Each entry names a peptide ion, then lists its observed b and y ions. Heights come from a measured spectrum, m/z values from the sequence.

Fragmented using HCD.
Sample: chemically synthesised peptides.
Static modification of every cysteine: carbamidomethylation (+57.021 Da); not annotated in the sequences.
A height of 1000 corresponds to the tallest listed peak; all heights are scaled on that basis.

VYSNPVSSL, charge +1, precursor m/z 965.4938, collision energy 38
- 132.102: I = 100 y1
- 219.134: I = 210 y2
- 263.139: I = 1000 b2
- 306.166: I = 230 y3
- 350.171: I = 260 b3
- 405.234: I = 40 y4
- 464.214: I = 170 b4
- 502.287: I = 520 y5
- 561.267: I = 160 b5

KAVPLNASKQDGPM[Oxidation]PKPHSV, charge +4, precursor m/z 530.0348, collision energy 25
- 205.118: I = 286 y2
- 299.208: I = 143 b3
- 483.247: I = 428 y9++
- 576.822: I = 286 b11++
- 605.333: I = 286 b12++
- 606.977: I = 1000 y17+++
- 638.340: I = 428 b18+++
- 640.000: I = 286 y18+++
- 663.679: I = 286 y19+++
- 664.378: I = 286 y6

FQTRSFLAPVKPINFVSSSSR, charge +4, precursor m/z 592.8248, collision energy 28
- 175.119: I = 20 y1
- 262.127: I = 20 y5++
- 276.134: I = 50 b2
- 349.183: I = 50 y3
- 384.195: I = 30 b6++
- 436.215: I = 140 y4
- 440.737: I = 60 b7++
- 473.265: I = 80 y13+++
- 476.256: I = 50 b8++
- 523.247: I = 1000 y5
- 533.283: I = 20 b4
- 547.285: I = 30 y10++
- 611.333: I = 110 y11++
- 620.315: I = 20 b5
- 622.315: I = 140 y6
- 660.867: I = 20 y12++
- 698.388: I = 110 y19+++
- 709.394: I = 380 y13++
- 741.074: I = 30 y20+++
- 743.432: I = 20 b13++
- 744.912: I = 120 y14++
- 767.383: I = 110 b6
- 769.384: I = 50 y7
- 800.454: I = 180 b14++
- 801.454: I = 110 y15++
- 873.988: I = 100 b15++
- 874.988: I = 70 y16++
- 880.468: I = 130 b7
- 883.427: I = 20 y8
- 923.522: I = 20 b16++
- 951.505: I = 260 b8
- 1093.564: I = 160 y10
- 1147.626: I = 40 b10
- 1275.721: I = 10 b11